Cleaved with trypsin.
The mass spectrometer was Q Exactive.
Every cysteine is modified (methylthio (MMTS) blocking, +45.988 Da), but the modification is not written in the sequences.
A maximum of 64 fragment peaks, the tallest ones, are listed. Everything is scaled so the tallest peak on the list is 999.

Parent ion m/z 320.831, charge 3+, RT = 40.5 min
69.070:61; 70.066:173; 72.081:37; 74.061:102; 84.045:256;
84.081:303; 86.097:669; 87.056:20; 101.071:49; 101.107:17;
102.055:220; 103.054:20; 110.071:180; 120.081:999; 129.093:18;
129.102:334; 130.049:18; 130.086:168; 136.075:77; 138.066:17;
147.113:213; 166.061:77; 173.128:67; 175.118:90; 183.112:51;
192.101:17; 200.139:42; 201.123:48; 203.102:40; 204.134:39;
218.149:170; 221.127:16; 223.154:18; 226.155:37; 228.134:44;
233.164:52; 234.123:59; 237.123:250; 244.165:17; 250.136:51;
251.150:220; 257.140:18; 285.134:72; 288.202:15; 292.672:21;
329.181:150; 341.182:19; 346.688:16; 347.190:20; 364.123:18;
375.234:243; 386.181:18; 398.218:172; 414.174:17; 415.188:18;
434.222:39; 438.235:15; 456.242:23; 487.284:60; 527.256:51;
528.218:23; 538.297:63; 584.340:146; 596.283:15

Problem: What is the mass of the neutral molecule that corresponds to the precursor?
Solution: Applying (m/z − 1.00728) × 3 yields 959.471 Da.

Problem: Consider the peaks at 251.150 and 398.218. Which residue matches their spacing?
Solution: For a gap of 147.068, the match is phenylalanine (F), with residue mass 147.068.

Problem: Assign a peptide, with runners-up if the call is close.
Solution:
1. IHFESEAK, probability 99%

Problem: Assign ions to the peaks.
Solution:
147.113,y1
74.061,y1^2+
218.149,y2
347.190,y3
434.222,y4
251.150,b2
398.218,b3
527.256,b4
129.102,y1-18
130.086,y1-17
200.139,y2-18
201.123,y2-17
329.181,y3-18
415.188,y7-18^2+
596.283,b5-18
223.154,a2
257.140,int(HF-28)
285.134,int(HF)
414.174,int(HFE)
84.045,imm. E-18
84.081,imm. K-17
86.097,imm. L/I
101.107,imm. K
102.055,imm. E
110.071,imm. H
120.081,imm. F

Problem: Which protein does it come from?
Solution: Protein BCP1 (BCP1, Q06338), residues 247 to 254.